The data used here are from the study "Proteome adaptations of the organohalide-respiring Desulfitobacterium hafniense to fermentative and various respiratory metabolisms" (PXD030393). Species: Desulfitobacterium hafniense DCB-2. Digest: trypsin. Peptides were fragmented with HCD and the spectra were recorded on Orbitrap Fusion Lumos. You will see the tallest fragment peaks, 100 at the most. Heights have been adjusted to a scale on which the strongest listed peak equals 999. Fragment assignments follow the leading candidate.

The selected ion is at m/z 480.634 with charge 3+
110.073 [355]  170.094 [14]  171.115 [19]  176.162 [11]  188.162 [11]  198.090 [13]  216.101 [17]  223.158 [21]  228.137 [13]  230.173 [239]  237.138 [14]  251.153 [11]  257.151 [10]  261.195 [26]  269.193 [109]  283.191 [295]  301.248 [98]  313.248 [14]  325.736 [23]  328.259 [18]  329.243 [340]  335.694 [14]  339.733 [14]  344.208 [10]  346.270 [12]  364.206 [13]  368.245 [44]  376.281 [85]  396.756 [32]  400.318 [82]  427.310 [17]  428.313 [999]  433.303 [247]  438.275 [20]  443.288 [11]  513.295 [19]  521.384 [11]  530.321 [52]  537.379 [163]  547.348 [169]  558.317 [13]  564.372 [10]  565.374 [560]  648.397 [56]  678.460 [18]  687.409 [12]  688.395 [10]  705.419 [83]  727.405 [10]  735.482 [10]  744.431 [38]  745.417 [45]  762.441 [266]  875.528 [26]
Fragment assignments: [(376.281, "y1 +K[TMT6plex]"), (433.303, "y2 +G"), (547.348, "y3 +N"), (648.397, "y4 +T"), (705.419, "y5 +G"), (762.441, "y6 +G"), (875.528, "y7 +I"), (329.243, "b1 +[TMT6plex]-V"), (428.313, "b2 +V"), (565.374, "b3 +H"), (283.191, "b3^2+"), (678.460, "b4 +I"), (339.733, "b4^2+"), (735.482, "b5 +G"), (368.245, "b5^2+"), (396.756, "b6^2+ +G"), (530.321, "y3-NH3"), (687.409, "y5-H2O"), (688.395, "y5-NH3"), (344.208, "y5-H2O^2+"), (744.431, "y6-H2O"), (745.417, "y6-NH3"), (438.275, "b7-H2O^2+"), (301.248, "a1"), (400.318, "a2"), (537.379, "a3"), (171.115, "int. IG"), (198.090, "int. TN-H2O"), (216.101, "int. TN"), (223.158, "int. HI-CO"), (228.137, "int. IGG"), (237.138, "int. VH"), (251.153, "int. HI"), (110.073, "imm(H)"), (230.173, "cleaved tag")]
Best hit: [TMT6plex]-VVHIGGTNGK[TMT6plex] [confident, 99%]
Modified residues: a TMT 6/10/11-plex tag on the N-terminus and a TMT 6/10/11-plex tag on K10
Formula: C58[13C]8H112N16[15N]2O17
Calculated mass: 1438.8662 Da
Bonds covered: 9 of 9
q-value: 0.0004
Source protein: tetrahydrofolate synthase (Dhaf_4360, B8FVG3)
Observed mass: 1438.880 Da
Residues the ladder does not order: none